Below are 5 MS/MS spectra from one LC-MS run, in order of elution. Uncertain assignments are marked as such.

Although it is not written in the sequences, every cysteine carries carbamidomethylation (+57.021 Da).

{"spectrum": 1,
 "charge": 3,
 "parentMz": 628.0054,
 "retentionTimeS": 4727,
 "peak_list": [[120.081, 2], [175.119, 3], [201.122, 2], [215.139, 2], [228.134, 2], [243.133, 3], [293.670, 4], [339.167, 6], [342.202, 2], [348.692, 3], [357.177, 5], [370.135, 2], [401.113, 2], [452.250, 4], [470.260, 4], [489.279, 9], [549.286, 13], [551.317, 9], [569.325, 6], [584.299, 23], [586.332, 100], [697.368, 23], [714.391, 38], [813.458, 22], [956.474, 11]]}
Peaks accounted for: none made
Putative peptide: none found
Precursor neutral mass: 1880.994 Da

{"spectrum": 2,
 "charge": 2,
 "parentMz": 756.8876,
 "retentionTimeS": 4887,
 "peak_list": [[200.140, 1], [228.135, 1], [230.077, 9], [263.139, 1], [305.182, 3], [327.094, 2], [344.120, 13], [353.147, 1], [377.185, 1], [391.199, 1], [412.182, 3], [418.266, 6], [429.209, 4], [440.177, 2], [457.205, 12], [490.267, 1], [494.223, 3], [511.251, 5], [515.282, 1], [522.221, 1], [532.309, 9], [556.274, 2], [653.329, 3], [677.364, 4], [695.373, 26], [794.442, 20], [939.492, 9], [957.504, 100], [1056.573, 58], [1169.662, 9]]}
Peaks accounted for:
  305.182 y3+
  418.266 y4+
  532.309 y5+
  695.373 y6+
  794.442 y7+
  957.504 y8+
  1056.573 y9+
  1169.662 y10+
  230.077 b2+
  344.120 b3+
  457.205 b4+
  556.274 b5+
  515.282 y5-NH3+
  677.364 y6-H2O+
  939.492 y8-H2O+
  327.094 b3-NH3+
  440.177 b4-NH3+
  429.209 a4+
  200.140 internal-NL-CO
  228.135 internal-NL
  263.139 internal-VY
  377.185 internal-VYN
  391.199 internal-YNL
  490.267 internal-NLVY
Putative peptide: NDNLVYVYNLGTK
Probability: 99%
Lower-ranked matches: nothing close
Mods: none
Molecular formula: C68H105N17O22
Explained intensity: 95%
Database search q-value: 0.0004
Precursor neutral mass: 1511.761 Da
Residues whose order the peaks leave open: N1-D2, G11-K13

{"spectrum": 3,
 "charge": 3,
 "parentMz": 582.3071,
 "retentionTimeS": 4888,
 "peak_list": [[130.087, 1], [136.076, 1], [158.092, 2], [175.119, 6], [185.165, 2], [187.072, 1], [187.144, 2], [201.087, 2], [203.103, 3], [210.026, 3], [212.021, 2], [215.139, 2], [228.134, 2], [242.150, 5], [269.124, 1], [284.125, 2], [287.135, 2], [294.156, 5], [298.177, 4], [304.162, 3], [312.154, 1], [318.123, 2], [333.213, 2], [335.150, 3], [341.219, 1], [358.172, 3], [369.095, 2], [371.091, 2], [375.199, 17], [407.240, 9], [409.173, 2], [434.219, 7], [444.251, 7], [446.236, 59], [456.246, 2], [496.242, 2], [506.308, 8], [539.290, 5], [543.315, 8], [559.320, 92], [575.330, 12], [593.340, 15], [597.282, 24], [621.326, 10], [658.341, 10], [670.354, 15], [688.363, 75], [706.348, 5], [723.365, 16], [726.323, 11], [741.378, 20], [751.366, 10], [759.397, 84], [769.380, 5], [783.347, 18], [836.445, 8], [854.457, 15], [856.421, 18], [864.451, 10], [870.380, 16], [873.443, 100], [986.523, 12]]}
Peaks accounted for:
  175.119 y1+
  304.162 y2+
  375.199 y3+
  446.236 y4+
  559.320 y5+
  688.363 y6+
  873.443 y8+
  203.103 b2+
  543.315 b5+
  658.341 b6+
  986.523 b9+
  158.092 y1-NH3+
  287.135 y2-NH3+
  358.172 y3-NH3+
  670.354 y6-H2O+
  856.421 y8-NH3+
  298.177 b3-H2O+
  741.378 b7-H2O+
  854.457 b8-H2O+
  187.144 internal-TL-CO
  201.087 internal-AE
  215.139 internal-TL
  228.134 internal-QV
  242.150 internal-LQ
  341.219 internal-LQV
  456.246 internal-LQVD
Putative peptide: TTLQVDTLNAELAAER
Probability: 99%
Lower-ranked matches: nothing close
Mods: none
Molecular formula: C73H125N21O28
Explained intensity: 61%
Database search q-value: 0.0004
Precursor neutral mass: 1743.899 Da
Residues whose order the peaks leave open: L3-V5, T7-L8

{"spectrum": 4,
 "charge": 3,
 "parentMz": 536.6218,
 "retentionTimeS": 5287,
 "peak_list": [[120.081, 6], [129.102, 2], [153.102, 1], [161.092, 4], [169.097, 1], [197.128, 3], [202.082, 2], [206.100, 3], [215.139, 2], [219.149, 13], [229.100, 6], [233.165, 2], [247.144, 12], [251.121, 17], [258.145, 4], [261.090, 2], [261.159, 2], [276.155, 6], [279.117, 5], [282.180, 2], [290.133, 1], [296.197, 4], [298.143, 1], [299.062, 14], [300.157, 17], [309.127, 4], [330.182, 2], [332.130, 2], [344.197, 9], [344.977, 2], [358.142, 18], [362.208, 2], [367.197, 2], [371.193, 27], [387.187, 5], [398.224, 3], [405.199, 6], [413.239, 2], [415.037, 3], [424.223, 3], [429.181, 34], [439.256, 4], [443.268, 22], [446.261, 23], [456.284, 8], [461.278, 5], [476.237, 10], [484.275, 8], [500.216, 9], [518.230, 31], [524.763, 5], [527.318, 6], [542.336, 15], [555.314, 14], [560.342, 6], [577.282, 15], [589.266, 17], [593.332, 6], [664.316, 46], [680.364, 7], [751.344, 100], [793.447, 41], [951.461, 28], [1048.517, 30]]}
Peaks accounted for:
  276.155 y2+
  405.199 y3+
  476.237 y4+
  577.282 y5+
  664.316 y6+
  751.344 y7+
  951.461 y9+
  1048.517 y10+
  524.763 y10++
  247.144 b2+
  461.278 b4+
  560.342 b5+
  129.102 y1-H2O+
  258.145 y2-H2O+
  387.187 y3-H2O+
  443.268 b4-H2O+
  542.336 b5-H2O+
  219.149 a2+
  197.128 internal-VP
  215.139 internal-LT
  233.165 internal-FL-CO
  261.159 internal-FL
  344.197 internal-FLT-H2O
  362.208 internal-FLT
  120.081 imm. F
Putative peptide: VFLTVPSLSSTAEEK
Probability: 99%
Lower-ranked matches: nothing close
Mods: none
Molecular formula: C72H118N16O25
Explained intensity: 50%
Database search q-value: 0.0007
Precursor neutral mass: 1606.844 Da
Residues whose order the peaks leave open: V1-F2, L3-T4, S7-L8, E14-K15

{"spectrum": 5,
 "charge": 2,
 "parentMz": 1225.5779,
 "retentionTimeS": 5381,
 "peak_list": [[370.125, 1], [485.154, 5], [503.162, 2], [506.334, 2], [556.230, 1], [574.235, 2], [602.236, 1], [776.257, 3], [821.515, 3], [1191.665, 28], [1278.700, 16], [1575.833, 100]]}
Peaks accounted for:
  506.334 y4+
  821.515 y7+
  1191.665 y11+
  1278.700 y12+
  1575.833 y15+
  503.162 b4+
  602.236 b5+
  370.125 b3-H2O+
  485.154 b4-H2O+
  574.235 a5+
Putative peptide: EEEDVSGEPEASPSADTTILFVK
Probability: 90%
Lower-ranked matches: nothing close
Mods: none
Molecular formula: C105H164N24O43
Explained intensity: 97%
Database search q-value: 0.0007
Precursor neutral mass: 2449.141 Da
Residues whose order the peaks leave open: E1-D4, S6-E8, P9-A11, P13-D16, T17-I19, L20-K23

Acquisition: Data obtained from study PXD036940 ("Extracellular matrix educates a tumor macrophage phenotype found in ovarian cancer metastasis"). Organism of origin: Homo sapiens. The sample: clinical group: ovarian cancer metastasis; extract: ECM enrichment, urea solubilization, trypsin digest. Protease for the digest: trypsin. MS/MS acquired on Q Exactive.